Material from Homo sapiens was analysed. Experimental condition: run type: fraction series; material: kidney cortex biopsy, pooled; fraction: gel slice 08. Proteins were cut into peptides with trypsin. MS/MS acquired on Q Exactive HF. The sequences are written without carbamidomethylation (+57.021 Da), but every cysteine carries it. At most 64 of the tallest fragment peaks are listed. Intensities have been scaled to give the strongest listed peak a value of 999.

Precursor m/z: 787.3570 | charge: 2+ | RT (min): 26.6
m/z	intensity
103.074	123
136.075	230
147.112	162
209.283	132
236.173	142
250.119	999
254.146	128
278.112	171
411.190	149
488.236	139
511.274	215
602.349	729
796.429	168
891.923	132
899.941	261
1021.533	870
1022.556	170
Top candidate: NYCDPQGHPSTGLK, probability 90%
Elemental formula: C66H100N20O23S
Error: +0.2 ppm
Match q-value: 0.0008
Protein: Nibrin (NBN, O60934)
Residues: 321-334
Species: Homo sapiens
Peak labels:
103.074	123	?
136.075	230	imm Y
147.112	162	y1
209.283	132	?
236.173	142	?
250.119	999	a2
254.146	128	?
278.112	171	b2
411.190	149	?
488.236	139	?
511.274	215	y10 2+
602.349	729	y6
796.429	168	y8
891.923	132	?
899.941	261	?
1021.533	870	y10
1022.556	170	?